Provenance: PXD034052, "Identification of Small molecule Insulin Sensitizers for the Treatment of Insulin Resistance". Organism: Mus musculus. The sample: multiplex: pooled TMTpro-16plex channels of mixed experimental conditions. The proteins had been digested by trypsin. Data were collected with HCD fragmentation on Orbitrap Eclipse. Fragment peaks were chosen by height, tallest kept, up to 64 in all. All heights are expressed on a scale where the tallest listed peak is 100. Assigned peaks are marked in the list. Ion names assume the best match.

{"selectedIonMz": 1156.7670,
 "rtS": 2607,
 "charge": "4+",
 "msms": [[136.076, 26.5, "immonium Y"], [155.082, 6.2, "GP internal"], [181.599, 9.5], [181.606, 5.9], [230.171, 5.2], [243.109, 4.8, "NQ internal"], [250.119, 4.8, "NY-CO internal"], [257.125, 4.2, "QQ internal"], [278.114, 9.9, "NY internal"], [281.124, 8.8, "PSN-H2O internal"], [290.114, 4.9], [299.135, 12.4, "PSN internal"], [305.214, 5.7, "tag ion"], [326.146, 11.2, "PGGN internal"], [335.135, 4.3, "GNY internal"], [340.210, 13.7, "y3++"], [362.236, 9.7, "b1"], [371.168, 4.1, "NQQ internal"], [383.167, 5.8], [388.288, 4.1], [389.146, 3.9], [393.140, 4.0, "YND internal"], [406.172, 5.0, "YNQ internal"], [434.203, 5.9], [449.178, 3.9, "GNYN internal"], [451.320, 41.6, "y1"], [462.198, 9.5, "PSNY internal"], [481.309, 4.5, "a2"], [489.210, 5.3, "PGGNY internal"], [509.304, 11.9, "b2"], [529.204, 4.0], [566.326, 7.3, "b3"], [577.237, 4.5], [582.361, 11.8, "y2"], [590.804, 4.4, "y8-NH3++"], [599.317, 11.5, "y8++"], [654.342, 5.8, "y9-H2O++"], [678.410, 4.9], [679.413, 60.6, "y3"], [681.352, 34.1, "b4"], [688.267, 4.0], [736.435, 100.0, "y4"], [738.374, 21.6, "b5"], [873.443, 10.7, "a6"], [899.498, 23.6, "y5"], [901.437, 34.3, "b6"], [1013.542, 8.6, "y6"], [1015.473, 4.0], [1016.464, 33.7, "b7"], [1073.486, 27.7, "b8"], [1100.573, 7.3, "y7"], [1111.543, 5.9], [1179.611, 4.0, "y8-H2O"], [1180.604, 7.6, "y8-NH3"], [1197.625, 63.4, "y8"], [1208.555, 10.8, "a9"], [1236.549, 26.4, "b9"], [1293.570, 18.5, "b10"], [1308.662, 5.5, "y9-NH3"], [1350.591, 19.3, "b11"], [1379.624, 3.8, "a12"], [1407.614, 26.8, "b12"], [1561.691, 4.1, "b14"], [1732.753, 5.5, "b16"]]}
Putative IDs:
1) (+304.21)-GFGDGYN(+0.98)GYGGGPGGNYGSGSYNDFGNYNQQPSNYGPMK(+304.21) [98%]
PTMs: a TMTpro tag on the N-terminus, deamidation on N7 and a TMTpro tag on K39
Chemical formula: C191[13C]14H281N49[15N]4O68S
Calculated monoisotopic mass: 4623.0231 Da
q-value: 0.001
Protein match: Isoform 3 of Heterogeneous nuclear ribonucleoproteins A2/B1 (Hnrnpa2b1, O88569-3)
Order not shown by the fragments: P13-G14, G15-N16, Y17-Q31